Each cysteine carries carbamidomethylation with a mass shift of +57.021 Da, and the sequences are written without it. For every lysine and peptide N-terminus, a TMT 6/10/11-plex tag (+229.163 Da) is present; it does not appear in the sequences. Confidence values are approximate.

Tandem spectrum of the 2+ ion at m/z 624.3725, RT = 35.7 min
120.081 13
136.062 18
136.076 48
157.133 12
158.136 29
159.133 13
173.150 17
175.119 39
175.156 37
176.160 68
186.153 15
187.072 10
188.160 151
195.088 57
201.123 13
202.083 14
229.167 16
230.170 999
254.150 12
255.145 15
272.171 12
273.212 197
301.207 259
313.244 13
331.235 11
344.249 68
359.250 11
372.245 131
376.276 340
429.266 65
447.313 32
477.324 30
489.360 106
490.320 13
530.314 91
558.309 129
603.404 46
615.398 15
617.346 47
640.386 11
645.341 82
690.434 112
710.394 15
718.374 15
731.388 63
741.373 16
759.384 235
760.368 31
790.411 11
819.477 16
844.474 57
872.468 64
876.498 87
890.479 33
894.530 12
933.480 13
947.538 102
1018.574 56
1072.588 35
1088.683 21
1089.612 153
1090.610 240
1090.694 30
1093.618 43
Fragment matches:
376.28  y1
489.36  y2
603.40  y3
690.43  y4
819.48  y5
876.50  y6
947.54  y7
301.21  b1
372.25  b2
429.27  b3
558.31  b4
645.34  b5
759.38  b6
872.47  b7
359.25  y1-17
741.37  b6-18
273.21  a1
344.25  a2
530.31  a4
617.35  a5
731.39  a6
844.47  a7
187.07  internal GE
202.08  internal SN
230.17  intact tag
Sequences that fit:
* AAGESNLK (99%)
Modified residues: only the fixed ones
Theoretical neutral mass: 1246.7287 Da
Bond coverage: 7 of 7
Protein: Aldehyde dehydrogenase X, mitochondrial (Aldh1b1, Q9CZS1)
Position in protein: 275-282
Measured neutral mass: 1246.730 Da
Stretches of unproven order: none

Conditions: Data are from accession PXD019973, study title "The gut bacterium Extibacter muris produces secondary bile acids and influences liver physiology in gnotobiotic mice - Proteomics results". The sample is from Mus musculus. Conditions of this sample: material: liver. The peptides come from proteins digested with trypsin. Data acquired on Q Exactive HF.